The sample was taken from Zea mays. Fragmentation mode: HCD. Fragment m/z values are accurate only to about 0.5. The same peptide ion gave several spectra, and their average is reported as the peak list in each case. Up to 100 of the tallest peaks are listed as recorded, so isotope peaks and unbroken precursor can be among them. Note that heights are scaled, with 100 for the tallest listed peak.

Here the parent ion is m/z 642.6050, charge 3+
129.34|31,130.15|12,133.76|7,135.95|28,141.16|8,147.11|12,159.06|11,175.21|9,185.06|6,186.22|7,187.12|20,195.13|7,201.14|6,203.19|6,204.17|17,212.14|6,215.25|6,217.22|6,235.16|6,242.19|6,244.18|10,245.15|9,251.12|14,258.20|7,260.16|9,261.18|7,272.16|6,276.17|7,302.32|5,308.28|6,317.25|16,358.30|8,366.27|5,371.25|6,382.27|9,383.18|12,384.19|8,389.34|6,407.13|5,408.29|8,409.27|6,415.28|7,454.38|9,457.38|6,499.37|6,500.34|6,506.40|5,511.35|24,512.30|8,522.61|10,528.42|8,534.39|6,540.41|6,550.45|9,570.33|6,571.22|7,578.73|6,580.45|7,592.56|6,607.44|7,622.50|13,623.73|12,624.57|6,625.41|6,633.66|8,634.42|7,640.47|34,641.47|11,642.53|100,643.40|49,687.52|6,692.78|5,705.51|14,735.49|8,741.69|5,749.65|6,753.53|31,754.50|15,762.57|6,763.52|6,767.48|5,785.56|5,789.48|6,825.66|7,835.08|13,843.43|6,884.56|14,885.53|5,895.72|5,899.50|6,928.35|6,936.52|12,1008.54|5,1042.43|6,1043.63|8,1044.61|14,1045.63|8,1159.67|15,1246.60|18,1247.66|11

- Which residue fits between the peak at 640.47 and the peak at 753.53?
  Between the peaks lies a gap of 113.06, matching leucine or isoleucine (L/I), for which the residue mass is 113.08.

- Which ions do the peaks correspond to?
  129.34 b2 or y1-H2O, 147.11 y1, 186.22 y2-H2O, 204.17 y2, 258.20 b3, 317.25 y3, 454.38 y4, 511.35 y5, 512.30 y5 M+1, 522.61 y9^2+, 580.45 y10^2+, 640.47 y6, 641.47 y6 M+1, 705.51 y12^2+, 735.49 y7-H2O, 753.53 y7, 754.50 y7 M+1, 767.48 b8, 835.08 y15^2+, 884.56 y8, 885.53 y8 M+1, 899.50 y16^2+, 1042.43 b10, 1044.61 y9, 1045.63 y9 M+1, 1159.67 y10, 1246.60 y11, 1247.66 y11 M+1

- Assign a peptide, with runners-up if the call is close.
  {"AGEGSDYSDC(+57.02)MLEGHLGK": "99%"}

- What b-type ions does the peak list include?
  b3, b8 and b10.

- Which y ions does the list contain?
  y1, y2, y3, y4, y5, y6, y7, y8, y9, y10, y11, y12, y15 and y16.

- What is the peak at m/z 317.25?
  The peak at m/z 317.25 is the ion y3, which here means the last 3 residues (LGK), charge 1+.